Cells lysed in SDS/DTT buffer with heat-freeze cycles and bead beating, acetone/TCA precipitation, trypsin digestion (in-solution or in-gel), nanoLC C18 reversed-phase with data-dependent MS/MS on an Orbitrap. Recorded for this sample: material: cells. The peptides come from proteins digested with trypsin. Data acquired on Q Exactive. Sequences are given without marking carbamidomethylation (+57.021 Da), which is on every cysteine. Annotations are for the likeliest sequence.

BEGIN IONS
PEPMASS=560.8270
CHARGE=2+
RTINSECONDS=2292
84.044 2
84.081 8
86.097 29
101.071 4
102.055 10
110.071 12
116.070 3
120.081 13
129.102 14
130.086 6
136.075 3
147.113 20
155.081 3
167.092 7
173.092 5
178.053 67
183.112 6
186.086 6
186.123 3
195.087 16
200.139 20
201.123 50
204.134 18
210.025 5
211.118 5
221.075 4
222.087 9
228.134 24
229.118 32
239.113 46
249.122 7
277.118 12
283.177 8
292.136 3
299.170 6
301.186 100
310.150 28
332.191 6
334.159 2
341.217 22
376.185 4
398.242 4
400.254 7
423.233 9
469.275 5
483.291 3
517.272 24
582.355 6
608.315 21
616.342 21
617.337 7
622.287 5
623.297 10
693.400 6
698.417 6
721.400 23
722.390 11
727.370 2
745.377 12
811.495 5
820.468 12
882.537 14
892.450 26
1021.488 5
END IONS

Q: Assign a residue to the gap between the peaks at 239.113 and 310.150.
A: The difference is 71.037, which corresponds to alanine (A), residue mass 71.037.

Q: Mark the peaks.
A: y1 +K = 147.113, y2 +G = 204.134, y3 +P = 301.186, y4 +V = 400.254, y7 +GQI = 698.417, y8 +I = 811.495, y9 +A = 882.537, b2 +TH = 239.113, b3 +A = 310.150, b4 +I = 423.233, b6 +GQ = 608.315, b7 +I = 721.400, b8 +V = 820.468, y1-H2O = 129.102, y1-NH3 = 130.086, y2-H2O = 186.123, y3-H2O = 283.177, b3-H2O = 292.136, a2 = 211.118, a7 = 693.400, int(PG) = 155.081, int(GQ) = 186.086, int(IGQ) = 299.170, int(QIV) = 341.217, int(GQIV) = 398.242, immonium Q-NH3 = 84.044, immonium K-NH3 = 84.081, immonium L/I = 86.097, immonium Q = 101.071, immonium H = 110.071

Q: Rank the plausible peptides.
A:
#1 THAIGQIVPGK | 0.99

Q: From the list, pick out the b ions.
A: b2, b3, b4, b6, b7 and b8.